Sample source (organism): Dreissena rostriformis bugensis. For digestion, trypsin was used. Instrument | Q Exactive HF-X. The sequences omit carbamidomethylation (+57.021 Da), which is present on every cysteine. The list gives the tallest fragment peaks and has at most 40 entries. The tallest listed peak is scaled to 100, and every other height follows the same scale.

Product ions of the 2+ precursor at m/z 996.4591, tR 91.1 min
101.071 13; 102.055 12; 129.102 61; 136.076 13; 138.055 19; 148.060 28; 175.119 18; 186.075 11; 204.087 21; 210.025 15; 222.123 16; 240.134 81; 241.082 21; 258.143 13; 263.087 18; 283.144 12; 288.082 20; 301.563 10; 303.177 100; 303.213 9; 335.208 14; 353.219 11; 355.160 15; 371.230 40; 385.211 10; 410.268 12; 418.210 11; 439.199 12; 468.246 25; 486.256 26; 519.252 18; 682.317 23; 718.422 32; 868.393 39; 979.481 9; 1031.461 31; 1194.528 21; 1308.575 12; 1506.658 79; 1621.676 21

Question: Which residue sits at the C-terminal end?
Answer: Arginine, written R.

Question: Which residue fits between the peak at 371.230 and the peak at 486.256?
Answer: Between the peaks lies a gap of 115.026, matching aspartate (D), for which the residue mass is 115.027.

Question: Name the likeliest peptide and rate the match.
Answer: EKIDPTNYYWYTDQR [near certain, 99%]

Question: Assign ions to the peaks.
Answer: 175.12 y1, 303.18 y2, 418.21 y3, 519.25 y4, 682.32 y5, 868.39 y6, 1031.46 y7, 1194.53 y8, 1308.58 y9, 1506.66 y11, 1621.68 y12, 258.14 b2, 371.23 b3, 486.26 b4, 240.13 b2-H2O, 353.22 b3-H2O, 468.25 b4-H2O, 102.06 a1, 101.07 imm. Q, 136.08 imm. Y

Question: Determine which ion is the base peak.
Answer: The annotation at m/z 303.177 is y2, which stands for the last 2 residues (QR), charge 1+.

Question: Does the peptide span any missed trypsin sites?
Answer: 1, after K2.

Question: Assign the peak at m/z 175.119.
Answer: m/z 175.119 is labelled y1, which refers to the last residue (R), charge 1+.

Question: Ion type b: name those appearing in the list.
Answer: b2, b3 and b4.